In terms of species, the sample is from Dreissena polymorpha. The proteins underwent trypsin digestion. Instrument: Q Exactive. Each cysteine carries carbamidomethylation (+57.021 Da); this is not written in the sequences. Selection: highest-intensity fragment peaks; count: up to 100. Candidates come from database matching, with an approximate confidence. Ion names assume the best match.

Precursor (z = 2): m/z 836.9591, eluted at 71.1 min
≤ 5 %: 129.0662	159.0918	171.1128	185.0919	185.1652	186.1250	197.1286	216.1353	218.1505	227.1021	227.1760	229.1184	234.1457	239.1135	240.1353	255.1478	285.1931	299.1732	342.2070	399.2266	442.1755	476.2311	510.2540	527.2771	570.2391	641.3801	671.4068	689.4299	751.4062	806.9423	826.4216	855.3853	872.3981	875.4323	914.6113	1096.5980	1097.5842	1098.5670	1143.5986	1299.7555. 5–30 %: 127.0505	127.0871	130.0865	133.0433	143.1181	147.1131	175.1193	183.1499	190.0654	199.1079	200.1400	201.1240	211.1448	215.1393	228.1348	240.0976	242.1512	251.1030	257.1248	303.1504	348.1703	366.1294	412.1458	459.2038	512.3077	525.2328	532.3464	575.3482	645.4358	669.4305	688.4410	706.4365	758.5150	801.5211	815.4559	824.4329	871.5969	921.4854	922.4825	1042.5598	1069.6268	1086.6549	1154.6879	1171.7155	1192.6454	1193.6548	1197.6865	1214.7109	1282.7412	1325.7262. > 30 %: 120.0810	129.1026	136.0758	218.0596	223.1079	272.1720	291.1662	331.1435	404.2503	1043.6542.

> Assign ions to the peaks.
331.1435 is b3 | 218.0596 is b2 | 129.1026 is y1-H2O | 291.1662 is y3 | 404.2503 is y4 | 147.1131 is y1 | 459.2038 is b4 | 303.1504 is a3 | 575.3482 is y5 | 1086.6549 is y10 | 688.4410 is y6 | 1069.6268 is y10-NH3 | 130.0865 is y1-NH3 | 1197.6865 is y11-NH3 | 1214.7109 is y11 | 133.0433 is a1 | 801.5211 is y7 | 190.0654 is a2 | 570.2391 is b5-NH3 | 442.1755 is b4-NH3 | 399.2266 is int(GDII) | 872.3981 is b8 | 216.1353 is y2-H2O | 671.4068 is y6-NH3 | 914.6113 is y8 | 234.1457 is y2 | 1098.5670 is b10 | 299.1732 is int(GLQ)

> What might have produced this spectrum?
CGLQQGDIILK[Carbamyl]IGSK
Estimated probability: 0.90

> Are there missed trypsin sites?
The peptide contains none.

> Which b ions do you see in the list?
b2, b3, b4, b8 and b10.